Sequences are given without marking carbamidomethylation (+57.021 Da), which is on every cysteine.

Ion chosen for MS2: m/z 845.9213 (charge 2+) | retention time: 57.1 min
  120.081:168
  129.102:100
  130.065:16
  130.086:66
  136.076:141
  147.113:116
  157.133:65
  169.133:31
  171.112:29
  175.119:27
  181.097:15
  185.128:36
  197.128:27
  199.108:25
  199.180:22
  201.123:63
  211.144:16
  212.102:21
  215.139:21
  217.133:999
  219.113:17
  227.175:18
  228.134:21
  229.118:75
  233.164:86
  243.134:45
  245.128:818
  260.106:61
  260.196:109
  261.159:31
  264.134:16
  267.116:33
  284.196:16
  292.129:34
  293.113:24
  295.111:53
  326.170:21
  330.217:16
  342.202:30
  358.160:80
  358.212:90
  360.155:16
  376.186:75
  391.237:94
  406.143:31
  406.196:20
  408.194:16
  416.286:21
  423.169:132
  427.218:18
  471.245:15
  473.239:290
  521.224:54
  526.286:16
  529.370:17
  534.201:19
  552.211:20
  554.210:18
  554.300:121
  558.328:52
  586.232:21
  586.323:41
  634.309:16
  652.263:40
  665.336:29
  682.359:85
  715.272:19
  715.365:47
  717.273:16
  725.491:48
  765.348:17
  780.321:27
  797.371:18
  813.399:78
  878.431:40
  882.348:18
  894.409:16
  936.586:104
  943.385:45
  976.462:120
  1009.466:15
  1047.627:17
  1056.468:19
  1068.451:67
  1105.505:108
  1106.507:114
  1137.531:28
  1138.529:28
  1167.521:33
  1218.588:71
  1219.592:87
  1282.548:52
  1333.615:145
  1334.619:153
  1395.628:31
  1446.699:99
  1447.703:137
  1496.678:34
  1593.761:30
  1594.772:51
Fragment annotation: y(1) (147.113) | y(2) (260.196) | y(3) (391.237) | y(4) (554.300) | y(5) (682.359) | y(6) (813.399) | y(7) (976.462) | y(8) (1105.505) | y(9) (1218.588) | y(10) (1333.615) | y(11) (1446.699) | y(12) (1593.761) | b(2) (245.128) | b(3) (358.212) | b(4) (473.239) | b(5) (586.323) | b(6) (715.365) | b(7) (878.431) | b(8) (1009.466) | b(9) (1137.531) | y(1)-H2O (129.102) | y(1)-NH3 (130.086) | y(5)-NH3 (665.336) | a(2) (217.133) | a(3) (330.217) | a(5) (558.328) | internal ID-CO (201.123) | internal LE-CO (215.139) | internal ID (229.118) | internal FI-CO (233.164) | internal LE (243.134) | internal MQ (260.106) | internal FI (261.159) | internal QY-CO (264.134) | internal YM-CO (267.116) | internal QY (292.129) | internal EY (293.113) | internal YM (295.111) | internal IDL (342.202) | internal DLE (358.160) | internal FID (376.186) | internal LEY (406.196) | internal YML (408.194) | internal YMQ (423.169) | internal IDLE (471.245) | internal DLEY (521.224) | internal EYMQ (552.211) | internal MQYM (554.210) | internal YMQY (586.232) | immonium F (120.081) | immonium Y (136.076) | y(8) iso1 (1106.507) | b(9) iso1 (1138.529) | y(9) iso1 (1219.592) | y(10) iso1 (1334.619) | y(11) iso1 (1447.703) | y(12) iso1 (1594.772)
Assignment: PFIDLEYMQYMLK
Posterior probability: 0.90
Alternative assignments: n/a
Modifications: none
Theoretical neutral mass: 1689.8146 Da
Precursor error: +7.9 ppm
Matched intensity: 83%
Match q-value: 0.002
Protein: Glyceraldehyde-3-phosphate dehydrogenase (Cthe_0137, A3DBP9)
Protein positions: 35-47
Termini: one end was not made by the enzyme

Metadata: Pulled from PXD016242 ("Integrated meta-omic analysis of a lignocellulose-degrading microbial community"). Recorded for this sample: organism: SEM1b microbial consortium (Ruminiclostridium thermocellum, Coprothermobacter proteolyticus, Methanothermobacter thermautotrophicus and others); material: cells from culture; medium: spruce cellulose medium; time: 13 h. Enzyme used for proteolysis: trypsin. The measurements used Q Exactive as the mass spectrometer and HCD for fragmentation.